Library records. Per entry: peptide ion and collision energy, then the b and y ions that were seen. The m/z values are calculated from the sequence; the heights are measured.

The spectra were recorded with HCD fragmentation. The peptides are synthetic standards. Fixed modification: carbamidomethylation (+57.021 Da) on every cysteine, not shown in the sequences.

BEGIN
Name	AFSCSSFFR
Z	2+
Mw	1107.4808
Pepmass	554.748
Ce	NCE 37
Product m/z	intensity	label
175.119	18	y1+
219.113	23	b2+
306.145	3	b3+
322.187	8	y2+
402.179	3	y6++
469.256	9	y3+
556.288	21	y4+
643.320	53	y5+
803.350	34	y6+
890.383	100	y7+
1037.451	2	y8+
END

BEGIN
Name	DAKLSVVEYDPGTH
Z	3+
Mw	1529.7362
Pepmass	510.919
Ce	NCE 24
Product m/z	intensity	label
156.077	14	y1+
187.071	2	b2+
206.103	15	y4++
257.124	2	y2+
263.616	3	y5++
314.146	4	y3+
315.166	2	b3+
345.148	10	y6++
357.213	6	b7++
409.669	2	y7++
411.199	100	y4+
421.735	8	b8++
459.204	7	y8++
503.266	2	b9++
515.282	6	b5+
526.226	22	y5+
614.351	67	b6+
672.843	1	y12++
689.289	41	y6+
713.419	29	b7+
818.332	31	y7+
842.462	24	b8+
917.400	3	y8+
1120.552	2	b10+
END

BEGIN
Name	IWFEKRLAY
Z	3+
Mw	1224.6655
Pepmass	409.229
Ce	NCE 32
Product m/z	intensity	label
182.081	80	y1+
253.118	20	y2+
300.171	14	b2+
325.703	13	y5++
390.224	14	y6++
430.742	3	b6++
463.758	95	y7++
522.303	25	y4+
556.798	58	y8++
650.398	70	y5+
779.441	100	y6+
860.478	1	b6+
926.509	70	y7+
END

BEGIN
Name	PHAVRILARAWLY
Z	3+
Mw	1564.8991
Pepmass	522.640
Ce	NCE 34
Product m/z	intensity	label
182.081	16	y1+
235.119	28	b2+
281.166	2	b5++
295.165	6	y2+
306.156	1	b3+
507.820	2	b9++
543.338	2	b10++
581.348	1	y9++
630.882	15	y10++
636.378	8	b11++
666.401	100	y11++
692.920	4	b12++
734.930	80	y12++
779.420	2	y6+
892.504	2	y7+
1005.588	3	y8+
END

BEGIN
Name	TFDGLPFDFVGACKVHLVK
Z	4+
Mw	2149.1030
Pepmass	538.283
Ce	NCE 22
Product m/z	intensity	label
147.113	2	y1+
249.123	21	b2+
364.150	5	b3+
370.887	3	y10+++
419.909	5	y11+++
421.172	7	b4+
458.252	6	y12+++
477.781	3	y8++
496.324	1	y4+
506.292	44	y9++
534.256	23	b5+
539.625	100	y14+++
555.826	27	y10++
577.320	4	y15+++
629.360	24	y11++
631.309	13	b6+
634.670	5	y17+++
683.692	2	y18+++
686.874	50	y12++
760.408	18	y13++
778.377	1	b7+
808.935	84	y14++
865.477	2	y15++
893.404	8	b8+
1040.472	5	b9+
END

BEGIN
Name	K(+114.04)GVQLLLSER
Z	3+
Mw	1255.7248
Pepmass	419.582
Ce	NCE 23
Product m/z	intensity	label
175.119	2	y1+
252.642	8	y4++
264.150	5	b4++
300.167	3	b2+
304.162	3	y2+
309.184	4	y5++
320.692	5	b5++
377.235	6	b6++
391.194	45	y3+
399.235	6	b3+
504.278	100	y4+
527.294	28	b4+
617.362	22	y5+
640.378	68	b5+
730.446	7	y6+
753.462	19	b6+
END

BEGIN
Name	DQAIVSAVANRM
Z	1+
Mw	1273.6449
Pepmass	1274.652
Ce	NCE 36
Product m/z	intensity	label
244.093	18	b2+
306.159	6	y2+
315.130	58	b3+
420.202	5	y3+
428.214	35	b4+
491.239	8	y4+
527.282	14	b5+
590.308	5	y5+
614.314	6	b6+
661.345	6	y6+
685.352	8	b7+
748.377	6	y7+
784.420	5	b8+
847.445	4	y8+
855.457	3	b9+
960.530	3	y9+
1031.567	4	y10+
1125.601	11	b11+
1159.625	100	y11+
END

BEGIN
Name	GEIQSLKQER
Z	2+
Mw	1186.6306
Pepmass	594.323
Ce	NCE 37
Product m/z	intensity	label
175.119	18	y1+
187.071	32	b2+
300.155	12	b3+
304.162	7	y2+
380.719	5	y6++
432.220	18	y3+
444.749	10	y7++
501.291	19	y8++
515.246	2	b5+
560.315	34	y4+
565.812	2	y9++
673.399	28	y5+
760.431	100	y6+
888.490	65	y7+
1001.574	17	y8+
END

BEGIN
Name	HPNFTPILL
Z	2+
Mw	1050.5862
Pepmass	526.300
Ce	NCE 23
Product m/z	intensity	label
132.102	14	y1+
235.119	2	b2+
245.186	33	y2+
299.143	2	b5++
347.669	22	b6++
404.211	11	b7++
455.323	5	y4+
460.753	11	b8++
597.278	11	b5+
807.415	100	b7+
920.499	30	b8+
END

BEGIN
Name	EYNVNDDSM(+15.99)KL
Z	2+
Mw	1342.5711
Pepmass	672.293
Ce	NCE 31
Product m/z	intensity	label
132.102	4	y1+
260.197	25	y2+
293.113	29	b2+
407.156	35	b3+
407.232	11	y3+
494.264	23	y4+
506.225	7	b4+
609.291	18	y5+
724.318	27	y6+
838.361	100	y7+
937.430	27	y8+
1051.472	43	y9+
END

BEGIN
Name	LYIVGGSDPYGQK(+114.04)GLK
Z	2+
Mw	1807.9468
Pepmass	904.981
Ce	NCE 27
Product m/z	intensity	label
147.113	4	y1+
260.197	2	y2+
277.155	88	b2+
317.218	10	y3+
390.239	62	b3+
489.307	11	b4+
502.780	6	y8++
546.329	4	b5+
559.356	8	y4+
603.350	2	b6+
632.320	4	y11++
660.831	19	y12++
687.415	2	y5+
690.382	3	b7+
710.365	38	y13++
744.436	15	y6+
766.907	26	y14++
805.409	11	b8+
848.439	8	y15++
907.500	3	y7+
1004.552	83	y8+
1065.525	2	b10+
1119.579	15	y9+
1122.547	1	b11+
1206.611	13	y10+
1263.633	30	y11+
1320.654	100	y12+
1419.723	39	y13+
1492.743	1	b13+
1532.807	7	y14+
1662.849	1	b15+
END

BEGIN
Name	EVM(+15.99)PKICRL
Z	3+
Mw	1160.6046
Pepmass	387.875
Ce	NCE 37
Product m/z	intensity	label
132.102	12	y1+
288.203	9	y2+
345.210	10	y5++
393.736	20	y6++
448.234	84	y3+
561.318	100	y4+
689.413	61	y5+
786.465	23	y6+
END

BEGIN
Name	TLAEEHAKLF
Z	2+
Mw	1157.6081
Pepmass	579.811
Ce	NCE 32
Product m/z	intensity	label
166.086	31	y1+
215.139	92	b2+
279.170	24	y2+
286.176	20	b3+
372.706	4	y6++
407.265	17	y3+
415.219	5	b4+
437.227	5	y7++
440.730	4	b8++
472.745	39	y8++
478.302	14	y4+
497.272	15	b9++
529.287	19	y9++
544.261	5	b5+
615.361	25	y5+
681.320	13	b6+
744.404	18	y6+
752.357	21	b7+
873.446	20	y7+
880.452	29	b8+
944.484	100	y8+
993.536	6	b9+
1057.568	3	y9+
END